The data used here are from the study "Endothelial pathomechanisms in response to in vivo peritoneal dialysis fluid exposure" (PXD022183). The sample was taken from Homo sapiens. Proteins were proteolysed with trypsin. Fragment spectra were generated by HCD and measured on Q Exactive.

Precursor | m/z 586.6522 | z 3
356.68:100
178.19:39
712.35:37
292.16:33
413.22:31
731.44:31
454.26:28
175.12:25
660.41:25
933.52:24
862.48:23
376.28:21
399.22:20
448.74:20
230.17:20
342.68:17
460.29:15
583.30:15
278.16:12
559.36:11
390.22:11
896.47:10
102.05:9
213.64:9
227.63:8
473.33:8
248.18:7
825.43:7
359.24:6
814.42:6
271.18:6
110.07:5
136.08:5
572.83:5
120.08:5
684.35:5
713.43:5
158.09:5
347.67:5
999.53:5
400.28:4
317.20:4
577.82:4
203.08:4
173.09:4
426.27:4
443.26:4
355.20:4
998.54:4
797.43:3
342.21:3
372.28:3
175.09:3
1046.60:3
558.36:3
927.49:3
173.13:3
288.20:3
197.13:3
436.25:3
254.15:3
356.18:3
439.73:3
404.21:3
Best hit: (tmt)-SHEEIAMATVTALR
Probability: 99%
Modifications: a TMT 6/10/11-plex tag on the N-terminus
Mass error: +0.2 ppm
Matched intensity: 73%
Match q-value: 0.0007
Measured neutral mass: 1756.935 Da
Peak labels:
  102.05 E immonium
  110.07 H immonium
  158.09 y1-NH3
  173.09 int AT
  175.09 int AM-CO
  175.12 y1
  203.08 int AM
  227.63 b2++
  230.17 intact tag
  271.18 y2-NH3
  288.20 y2
  292.16 b3++
  317.20 b1
  342.21 y3-NH3
  347.67 b4-H2O++
  356.68 b4++
  359.24 y3
  404.21 b5-H2O++
  413.22 b5++
  426.27 a2
  436.25 b2-H2O
  439.73 b6-H2O++
  443.26 y4-NH3
  448.74 b6++
  454.26 b2
  460.29 y4
  559.36 y5
  583.30 b3
  660.41 y6
  684.35 a4
  712.35 b4
  713.43 y7-H2O
  731.44 y7
  797.43 a5
  825.43 b5
  862.48 y8
  896.47 b6
  933.52 y9
  1046.60 y10